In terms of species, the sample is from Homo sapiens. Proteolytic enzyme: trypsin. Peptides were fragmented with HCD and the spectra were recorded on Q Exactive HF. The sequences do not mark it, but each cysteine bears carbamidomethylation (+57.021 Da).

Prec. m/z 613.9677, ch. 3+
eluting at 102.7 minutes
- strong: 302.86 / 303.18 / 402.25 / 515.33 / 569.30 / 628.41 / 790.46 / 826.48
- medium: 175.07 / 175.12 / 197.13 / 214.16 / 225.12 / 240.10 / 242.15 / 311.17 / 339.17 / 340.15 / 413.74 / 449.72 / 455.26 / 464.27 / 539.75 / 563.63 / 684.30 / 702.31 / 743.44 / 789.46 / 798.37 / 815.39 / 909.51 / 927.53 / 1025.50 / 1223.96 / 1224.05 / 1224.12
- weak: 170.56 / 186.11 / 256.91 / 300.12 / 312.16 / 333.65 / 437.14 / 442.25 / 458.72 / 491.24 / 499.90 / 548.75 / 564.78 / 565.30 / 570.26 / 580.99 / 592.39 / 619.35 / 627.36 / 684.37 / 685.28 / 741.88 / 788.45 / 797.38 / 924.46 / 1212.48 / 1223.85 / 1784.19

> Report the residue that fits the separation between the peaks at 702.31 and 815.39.
A residue mass of 113.08, that of leucine or isoleucine (L/I), matches the observed gap of 113.08.

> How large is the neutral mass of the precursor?
1838.881 Da. Working: subtract the proton mass 1.00728 from the m/z, then multiply by 3.

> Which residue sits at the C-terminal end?
Arginine, i.e. R.

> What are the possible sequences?
QIDSGSNLTT[+79.9663]DLIVQR
Confidence in the match: 99%
Alternatives: n/a

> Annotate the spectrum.
175.12 [y1+] | 303.18 [y2+] | 402.25 [y3+] | 515.33 [y4+] | 628.41 [y5+] | 743.44 [y6+] | 924.46 [y7+] | 1025.50 [y8+] | 242.15 [b2+] | 702.31 [b7+] | 815.39 [b8+] | 1212.48 [b11+] | 826.48 [y7-H3PO4+] | 413.74 [y7-H3PO4++] | 927.53 [y8-H3PO4+] | 464.27 [y8-H3PO4++] | 225.12 [b2-NH3+] | 339.17 [b3-H2O+] | 340.15 [b3-NH3+] | 570.26 [b6-H2O+] | 684.30 [b7-H2O+] | 685.28 [b7-NH3+] | 797.38 [b8-H2O+] | 798.37 [b8-NH3+] | 214.16 [a2+]